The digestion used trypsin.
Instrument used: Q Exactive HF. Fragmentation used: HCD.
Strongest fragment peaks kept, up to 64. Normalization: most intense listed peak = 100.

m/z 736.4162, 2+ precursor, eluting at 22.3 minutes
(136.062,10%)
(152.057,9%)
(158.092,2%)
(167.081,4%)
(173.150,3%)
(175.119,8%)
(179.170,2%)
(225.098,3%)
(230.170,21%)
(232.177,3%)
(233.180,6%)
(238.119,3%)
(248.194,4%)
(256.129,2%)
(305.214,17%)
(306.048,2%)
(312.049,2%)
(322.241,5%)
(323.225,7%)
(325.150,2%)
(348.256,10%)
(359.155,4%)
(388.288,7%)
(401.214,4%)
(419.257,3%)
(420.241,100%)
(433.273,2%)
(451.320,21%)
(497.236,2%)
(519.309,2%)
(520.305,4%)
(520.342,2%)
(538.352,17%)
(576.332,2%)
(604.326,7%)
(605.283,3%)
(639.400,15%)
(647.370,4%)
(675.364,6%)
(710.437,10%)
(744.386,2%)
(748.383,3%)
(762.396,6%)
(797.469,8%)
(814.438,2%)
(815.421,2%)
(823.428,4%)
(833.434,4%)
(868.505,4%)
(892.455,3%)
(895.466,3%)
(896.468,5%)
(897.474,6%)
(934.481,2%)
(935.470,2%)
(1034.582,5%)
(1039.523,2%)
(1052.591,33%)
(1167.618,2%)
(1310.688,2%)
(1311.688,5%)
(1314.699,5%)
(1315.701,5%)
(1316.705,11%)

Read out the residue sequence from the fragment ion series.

From precursor m/z 736.4162 and charge 2+, the neutral mass comes to 1470.818 Da.

y ladder as read from the C-terminus, with water plus a proton (19.018) as the base:
y1 451.320: +432.302 = K(+304.21)
y2 538.352: +87.032 = S
y3 639.400: +101.048 = T
y4 710.437: +71.037 = A
y5 797.469: +87.032 = S
y6 868.505: +71.036 = A
y8 1052.591: +184.086 = a mass that would fit P + S
The gap from the last y ion to the whole peptide (MH+) is 419.23, which corresponds to D with the terminal +304.21

Stepping through the b ions from the N-terminus, beginning from a proton (1.007):
b1 420.241: +419.234 = D with the terminal +304.21
b3 604.326: +184.085 = a mass that would fit P + S
b4 675.364: +71.038 = A
b5 762.396: +87.032 = S
b6 833.434: +71.038 = A
b7 934.481: +101.047 = T
What is left from the last b ion to MH+ less water: 519.33 = a mass that would fit K(+304.21) + S

From these steps alone: [+304.2071]-D<184.085>ASATSK[+304.2071].

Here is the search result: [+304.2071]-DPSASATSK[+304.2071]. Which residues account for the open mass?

PS weighs 184.085, for the gap of 184.085.
Total: 1470.818 Da calculated, 1470.818 Da from the precursor.

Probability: 99%
Annotated peaks: b1 at 420.24, y8 at 1052.59, y1 at 451.32, y2 at 538.35, intact tag at 305.21, y3 at 639.40, y4 at 710.44, y5 at 797.47, b3 at 604.33, b4 at 675.36, b5 at 762.40, y8-H2O at 1034.58, y6 at 868.51, b6 at 833.43, a4 at 647.37, PSA-H2O internal at 238.12, b7 at 934.48, b6-H2O at 815.42, b5-H2O at 744.39, PSA internal at 256.13, y2-H2O at 520.34, a3 at 576.33